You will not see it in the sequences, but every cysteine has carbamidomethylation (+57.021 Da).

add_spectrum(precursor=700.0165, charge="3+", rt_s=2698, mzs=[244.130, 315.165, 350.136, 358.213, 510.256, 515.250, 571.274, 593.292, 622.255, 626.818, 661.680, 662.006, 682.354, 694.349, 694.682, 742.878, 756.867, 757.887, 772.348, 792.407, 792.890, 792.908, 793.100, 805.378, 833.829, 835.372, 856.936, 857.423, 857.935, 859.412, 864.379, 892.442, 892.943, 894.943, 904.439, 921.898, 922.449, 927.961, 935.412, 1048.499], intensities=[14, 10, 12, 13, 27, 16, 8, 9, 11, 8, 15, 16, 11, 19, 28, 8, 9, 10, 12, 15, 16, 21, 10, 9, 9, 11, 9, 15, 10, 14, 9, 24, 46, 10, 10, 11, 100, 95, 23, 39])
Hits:
#1 DKAAEAYDAIKPTVDEAYK | 99%
Formula: C93H144N22O33
Error: +0.5 ppm
Explained intensity: 73%
Bond coverage: 12 of 18
Measured neutral mass: 2097.028 Da
Assigned peaks:
244.130,b(2)
315.165,b(3)
350.136,AYD internal
510.256,y(4)
515.250,b(5)
661.680,y(18)(3+)
694.349,parent-NH3(3+)
694.682,parent-NH3(3+) M+1
792.407,y(14)(2+)
792.908,y(14)(2+) M+1
856.936,y(15)(2+)
859.412,b(16)(2+)
864.379,b(8)
892.442,y(16)(2+)
892.943,y(16)(2+) M+1
894.943,b(17)(2+)
904.439,y(8)-H2O
922.449,y(8)
927.961,y(17)(2+)
935.412,b(9)
1048.499,b(10)

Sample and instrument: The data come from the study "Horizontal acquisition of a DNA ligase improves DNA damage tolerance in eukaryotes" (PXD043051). The sample originates from Adineta vaga. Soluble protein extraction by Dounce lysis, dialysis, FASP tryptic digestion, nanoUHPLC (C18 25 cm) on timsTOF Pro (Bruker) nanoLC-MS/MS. The sample: material: whole animal soluble protein extract. Enzyme used for proteolysis: trypsin. Source instrument: timsTOF Pro.